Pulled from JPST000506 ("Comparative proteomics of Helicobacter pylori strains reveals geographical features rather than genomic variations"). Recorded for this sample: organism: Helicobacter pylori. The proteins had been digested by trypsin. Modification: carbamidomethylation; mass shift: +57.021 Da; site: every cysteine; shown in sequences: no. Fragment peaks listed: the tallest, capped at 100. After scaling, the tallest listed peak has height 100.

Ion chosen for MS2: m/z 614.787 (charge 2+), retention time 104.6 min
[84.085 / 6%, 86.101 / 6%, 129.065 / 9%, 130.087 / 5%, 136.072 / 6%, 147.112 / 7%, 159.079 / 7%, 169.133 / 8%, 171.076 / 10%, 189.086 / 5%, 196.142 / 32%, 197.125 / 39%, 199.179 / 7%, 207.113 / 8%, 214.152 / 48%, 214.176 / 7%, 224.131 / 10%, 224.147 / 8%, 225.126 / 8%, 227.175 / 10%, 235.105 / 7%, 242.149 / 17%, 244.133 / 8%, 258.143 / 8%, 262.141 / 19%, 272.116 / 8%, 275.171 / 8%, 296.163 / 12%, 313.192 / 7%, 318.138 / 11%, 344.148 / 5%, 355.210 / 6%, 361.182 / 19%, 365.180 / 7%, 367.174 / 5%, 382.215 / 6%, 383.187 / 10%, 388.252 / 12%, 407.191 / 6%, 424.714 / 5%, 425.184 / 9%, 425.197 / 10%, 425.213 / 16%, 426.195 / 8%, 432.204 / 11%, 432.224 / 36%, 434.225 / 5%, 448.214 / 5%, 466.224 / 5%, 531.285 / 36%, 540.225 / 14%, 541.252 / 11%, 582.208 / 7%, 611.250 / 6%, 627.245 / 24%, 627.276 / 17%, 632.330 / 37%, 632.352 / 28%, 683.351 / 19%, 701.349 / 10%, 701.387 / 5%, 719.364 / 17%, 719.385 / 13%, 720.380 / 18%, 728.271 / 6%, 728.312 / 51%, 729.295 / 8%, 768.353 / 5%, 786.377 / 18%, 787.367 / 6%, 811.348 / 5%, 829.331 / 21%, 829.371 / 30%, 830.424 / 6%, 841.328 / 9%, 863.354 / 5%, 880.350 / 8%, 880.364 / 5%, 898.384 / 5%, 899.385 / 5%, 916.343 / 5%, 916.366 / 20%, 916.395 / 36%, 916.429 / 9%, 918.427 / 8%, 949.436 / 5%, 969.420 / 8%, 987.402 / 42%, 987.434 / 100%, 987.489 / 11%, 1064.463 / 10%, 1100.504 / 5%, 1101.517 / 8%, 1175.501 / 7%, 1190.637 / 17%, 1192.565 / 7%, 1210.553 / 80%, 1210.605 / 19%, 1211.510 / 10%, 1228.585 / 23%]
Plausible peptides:
1) QIASTTSDYDK [99%]
PTMs: none; Explained intensity: 32%; Taxon: Helicobacter pylori; Measured neutral mass: 1227.559 Da; Peptide ends: one end was not made by the enzyme
Peak assignments: y9 987.434, y6 728.312, a2 214.152, y8 916.395, y7 829.371, y2 262.141, b8-H2O 786.377, b2 242.149, y4 540.225, b3-NH3 296.163, b4-NH3 383.187, b10-H2O 1064.463, y3 425.197, y9-H2O 969.420, b2-NH3 225.126, y2-H2O 244.133, y1 147.112, b3 313.192, b4-H2O 382.215, y3-H2O 407.191, b9-H2O 949.436, y1-NH3 130.087, y7-H2O 811.348, y8-H2O isotope 899.385, y8-H2O 898.384, y10 1100.504